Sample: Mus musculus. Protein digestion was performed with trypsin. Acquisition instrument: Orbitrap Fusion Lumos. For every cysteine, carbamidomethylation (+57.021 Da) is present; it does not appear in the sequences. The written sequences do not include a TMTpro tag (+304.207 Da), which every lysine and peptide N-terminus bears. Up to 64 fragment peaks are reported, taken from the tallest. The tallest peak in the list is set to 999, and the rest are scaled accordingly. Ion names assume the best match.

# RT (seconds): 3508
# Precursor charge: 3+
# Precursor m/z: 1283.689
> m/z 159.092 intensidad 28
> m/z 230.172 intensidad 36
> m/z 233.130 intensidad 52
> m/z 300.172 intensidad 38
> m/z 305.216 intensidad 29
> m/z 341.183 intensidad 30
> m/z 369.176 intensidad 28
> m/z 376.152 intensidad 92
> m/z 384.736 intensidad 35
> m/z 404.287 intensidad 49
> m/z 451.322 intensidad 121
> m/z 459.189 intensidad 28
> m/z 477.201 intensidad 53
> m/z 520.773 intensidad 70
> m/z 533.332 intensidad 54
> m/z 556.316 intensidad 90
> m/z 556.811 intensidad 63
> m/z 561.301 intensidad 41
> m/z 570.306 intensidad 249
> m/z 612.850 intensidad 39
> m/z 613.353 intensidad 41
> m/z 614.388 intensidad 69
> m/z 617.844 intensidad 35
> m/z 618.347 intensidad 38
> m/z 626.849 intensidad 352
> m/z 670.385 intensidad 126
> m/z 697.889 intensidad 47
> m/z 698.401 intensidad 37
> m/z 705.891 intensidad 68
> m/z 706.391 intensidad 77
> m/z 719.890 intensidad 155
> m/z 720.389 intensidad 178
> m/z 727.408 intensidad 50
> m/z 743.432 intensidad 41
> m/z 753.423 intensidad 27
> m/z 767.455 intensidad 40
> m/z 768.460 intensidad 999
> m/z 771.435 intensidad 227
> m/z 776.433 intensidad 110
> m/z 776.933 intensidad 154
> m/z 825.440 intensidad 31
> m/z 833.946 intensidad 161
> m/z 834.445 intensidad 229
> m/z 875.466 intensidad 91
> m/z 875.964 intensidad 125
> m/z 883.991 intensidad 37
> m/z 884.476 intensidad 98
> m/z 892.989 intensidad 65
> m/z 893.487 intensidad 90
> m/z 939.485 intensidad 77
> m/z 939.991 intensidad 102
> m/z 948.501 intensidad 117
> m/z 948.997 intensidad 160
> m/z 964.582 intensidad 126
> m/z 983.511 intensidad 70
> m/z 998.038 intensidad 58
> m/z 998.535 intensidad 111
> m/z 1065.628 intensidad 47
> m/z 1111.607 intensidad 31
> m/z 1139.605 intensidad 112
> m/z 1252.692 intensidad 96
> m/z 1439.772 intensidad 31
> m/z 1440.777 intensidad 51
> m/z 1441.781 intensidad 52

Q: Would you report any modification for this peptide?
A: Modifications to report: none.

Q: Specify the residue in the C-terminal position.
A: K (lysine).

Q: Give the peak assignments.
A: 159.092 [immonium W], 300.172 [internal LW], 305.216 [cleaved tag], 369.176 [internal PDGV], 376.152 [internal PYD], 384.736 [y(4)(2+)], 404.287 [b(1)], 451.322 [y(1)], 477.201 [internal PYDT], 520.773 [b(7)(2+)], 533.332 [b(2)], 561.301 [b(8)-18(2+)], 570.306 [b(8)(2+)], 614.388 [y(2)], 617.844 [b(9)-18(2+)], 618.347 [b(9)-18(2+) M+1], 626.849 [b(9)(2+)], 670.385 [b(3)], 719.890 [b(10)(2+)], 720.389 [b(10)(2+) M+1], 753.423 [b(4)-18], 768.460 [y(4)], 771.435 [b(4)], 776.433 [b(11)(2+)], 776.933 [b(11)(2+) M+1], 833.946 [b(12)(2+)], 834.445 [b(12)(2+) M+1], 875.466 [b(13)-18(2+)], 875.964 [b(13)-18(2+) M+1], 884.476 [b(13)(2+)], 939.485 [b(14)-18(2+)], 939.991 [b(14)-17(2+)], 948.501 [b(14)(2+)], 948.997 [b(14)(2+) M+1], 964.582 [y(6)], 983.511 [b(6)], 998.038 [b(15)(2+)], 998.535 [b(15)(2+) M+1], 1065.628 [y(7)], 1111.607 [a(8)], 1139.605 [b(8)], 1252.692 [b(9)], 1440.777 [y(10)], 1441.781 [y(10) M+1]

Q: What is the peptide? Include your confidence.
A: VEHTPDGVLWLDTQVVLAMPYDTPVPGYK
Estimated probability: 99%